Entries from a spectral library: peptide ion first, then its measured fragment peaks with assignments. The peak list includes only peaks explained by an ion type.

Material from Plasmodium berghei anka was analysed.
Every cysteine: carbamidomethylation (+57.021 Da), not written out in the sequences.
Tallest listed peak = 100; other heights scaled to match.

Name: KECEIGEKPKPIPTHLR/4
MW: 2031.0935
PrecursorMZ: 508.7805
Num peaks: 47
175.119 5 y1
213.135 5 y3++
226.155 13 internal KP
240.134 7 b2-H2O
288.203 6 y2
290.081 6 internal EC
303.180 3 y5-H2O++
312.185 38 y5++
401.113 3 internal ECE-H2O
417.253 4 y7++
419.123 3 internal ECE
425.262 19 y3
432.892 5 b11+++
436.292 4 internal PKPI
470.587 5 b12+++
495.968 3 y13+++
496.303 3 y13+++ 13C
504.279 16 p-H2O++++
504.528 31 p-NH3++++
504.777 22 p-NH3++++ 13C
526.310 21 y4
529.208 3 b4-H2O
529.828 5 y9++
530.192 6 b4-NH3
547.219 19 b4
591.796 3 b10-NH3++
592.326 3 y15+++
592.661 4 y15+++ 13C
600.309 14 b10++
605.352 8 y5-H2O
606.346 3 y5-H2O 13C
623.362 100 y5
635.340 4 y16+++
648.835 3 b11++
660.303 6 b5
686.907 12 y12++
696.864 4 b12-NH3++
705.377 19 b12++
717.324 4 b6
736.446 3 y6
743.450 4 y13++
807.970 4 y14++
829.342 3 b7-NH3
833.499 20 y7
846.366 12 b7
974.461 6 b8
1058.645 3 y9
ID confidence: firm

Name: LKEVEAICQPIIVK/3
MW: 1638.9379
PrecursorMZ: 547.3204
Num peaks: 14
147.113 23 y1
246.181 21 y2
324.228 19 internal PII
359.265 15 y3
569.403 100 y5
599.343 9 b5
642.384 7 a6
670.378 90 b6
680.436 33 y6-NH3
697.461 19 y6
783.462 39 b7
840.464 10 y7-NH3
857.492 80 y7
943.491 7 b8
ID confidence: firm

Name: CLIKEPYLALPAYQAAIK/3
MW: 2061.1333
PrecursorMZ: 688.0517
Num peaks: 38
169.097 5 internal PA
199.180 4 internal LI-CO
227.175 2 internal LI
233.128 2 internal PY-CO
246.127 12 a2
260.197 2 y2
261.124 3 internal PY
274.122 10 b2
292.129 3 internal YQ
331.234 3 y3
332.161 5 internal PAY
363.167 3 internal AYQ
371.202 3 b6++
374.208 5 y7-NH3++
387.207 6 b3
402.271 5 y4
431.245 35 y8++
434.204 3 internal AYQA
445.246 4 internal PYLA
452.734 4 b7++
460.219 8 internal PAYQ
487.787 2 y9++
509.276 11 b8++
530.331 4 y5
531.256 8 internal PAYQA
544.795 7 b9++
602.294 19 internal PAYQAA
644.344 7 b5
693.393 16 y6
764.431 14 y7
861.483 100 y8
904.460 18 b7
974.567 5 y9
1017.544 9 b8
1045.603 7 y10
1070.571 2 b9-H2O
1088.581 27 b9
1201.666 7 b10
ID confidence: firm

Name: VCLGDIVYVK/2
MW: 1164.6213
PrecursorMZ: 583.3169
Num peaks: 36
129.102 3 y1-H2O
130.086 3 y1-NH3
133.043 3 immonium C(cam)
136.076 2 immonium Y
147.113 8 y1
232.111 15 a2
235.144 2 internal VY-CO
246.127 21 internal CL-CO
246.181 7 y2
260.106 49 b2
263.139 2 internal VY
274.122 6 internal CL
286.140 5 internal LGD
331.144 2 internal CLG
373.190 3 b3
376.223 2 internal IVY
385.208 9 internal GDIV
399.224 3 internal LGDI
409.245 24 y3
446.171 4 internal CLGD
475.292 1 internal IVYV
491.250 1 internal DIVY
508.313 11 y4
524.779 4 y9-H2O++
533.784 13 y9++
545.239 2 b5
621.397 12 y5
630.328 2 a6
658.323 4 b6
736.424 7 y6
757.392 2 b7
793.445 79 y7
906.529 100 y8
920.453 2 b8
1049.532 2 y9-NH3
1066.560 26 y9
ID confidence: firm

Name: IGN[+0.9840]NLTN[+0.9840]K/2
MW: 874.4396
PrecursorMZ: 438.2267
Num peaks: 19
129.102 27 y1-H2O
130.086 6 y1-NH3
143.118 100 a2
147.113 11 y1
200.139 3 internal NL-CO
228.134 5 internal NL
230.077 8 internal N[+0.9840]N
258.145 4 a3
286.140 9 b3
343.161 4 internal N[+0.9840]NL
345.176 4 y3-H2O
363.188 16 y3
400.183 8 b4
476.272 6 y4
573.289 3 y5-NH3
590.314 20 y5
687.332 6 y6-H2O
688.319 3 y6-NH3
705.341 49 y6
ID confidence: good

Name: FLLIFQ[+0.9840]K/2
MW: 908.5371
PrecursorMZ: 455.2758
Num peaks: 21
120.081 93 immonium F
129.102 7 y1-H2O
130.086 4 y1-NH3
147.113 9 y1
199.180 12 internal LL-CO
227.175 18 internal LL
233.165 100 a2
249.123 4 internal FQ[+0.9840]-CO
258.145 14 y2-H2O
261.160 31 b2
276.155 21 y2
277.118 8 internal FQ[+0.9840]
340.259 3 internal LLI
374.244 11 b3
390.202 5 internal IFQ[+0.9840]
405.213 1 y3-H2O
423.224 41 y3
503.286 5 internal LIFQ[+0.9840]
536.308 30 y4
649.391 98 y5
762.475 26 y6
ID confidence: firm